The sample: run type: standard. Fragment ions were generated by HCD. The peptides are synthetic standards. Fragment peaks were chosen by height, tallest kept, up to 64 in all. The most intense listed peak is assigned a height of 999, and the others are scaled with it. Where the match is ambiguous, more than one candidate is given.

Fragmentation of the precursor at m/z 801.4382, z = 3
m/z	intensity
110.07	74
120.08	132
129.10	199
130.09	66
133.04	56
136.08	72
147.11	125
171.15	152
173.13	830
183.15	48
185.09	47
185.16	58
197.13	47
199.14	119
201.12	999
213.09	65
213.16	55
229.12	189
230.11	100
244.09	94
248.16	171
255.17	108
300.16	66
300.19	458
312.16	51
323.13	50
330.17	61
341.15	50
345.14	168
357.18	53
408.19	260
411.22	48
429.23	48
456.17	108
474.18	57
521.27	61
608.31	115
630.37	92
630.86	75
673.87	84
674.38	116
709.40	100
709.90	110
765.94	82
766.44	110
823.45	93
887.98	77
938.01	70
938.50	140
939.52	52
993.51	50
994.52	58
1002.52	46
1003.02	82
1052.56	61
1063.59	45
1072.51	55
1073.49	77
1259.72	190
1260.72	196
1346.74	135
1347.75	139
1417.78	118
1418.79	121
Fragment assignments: 129.10 (y1-H2O); 130.09 (y1-NH3); 133.04 (imm(C(cam))); 147.11 (y1); 171.15 (internal VV-CO); 173.13 (a2); 185.09 (internal SP); 185.16 (internal LV-CO); 197.13 (internal PV); 199.14 (internal VV); 201.12 (b2); 213.16 (internal LV); 229.12 (internal VE); 230.11 (internal TQ); 244.09 (internal QD); 248.16 (y2); 300.16 (internal DLA); 300.19 (b3); 312.16 (internal VET-H2O); 330.17 (internal VET); 345.14 (internal TQD); 357.18 (internal QDL); 408.19 (y3); 429.23 (internal VVET); 474.18 (internal ETQD); 521.27 (y4); 608.31 (y5); 630.37 (y11^2); 673.87 (y12^2); 674.38 (y12^2+i); 709.40 (y13^2); 709.90 (y13^2+i); 765.94 (y14^2); 766.44 (y14^2+i); 823.45 (y15^2); 938.01 (y17^2); 938.50 (y17^2+i); 993.51 (y18-H2O^2); 1002.52 (y18^2); 1003.02 (y18^2+i); 1063.59 (y9); 1259.72 (y11); 1260.72 (y11+i); 1346.74 (y12); 1347.75 (y12+i); 1417.78 (y13); 1418.79 (y13+i)
Possible sequences:
- SLVVETQDLASPVLRSVSIC(cam)TK, high, 99%
Modifications: carbamidomethylation on C20
Chemical formula: C103H180N28O35S
Neutral mass: 2401.293 Da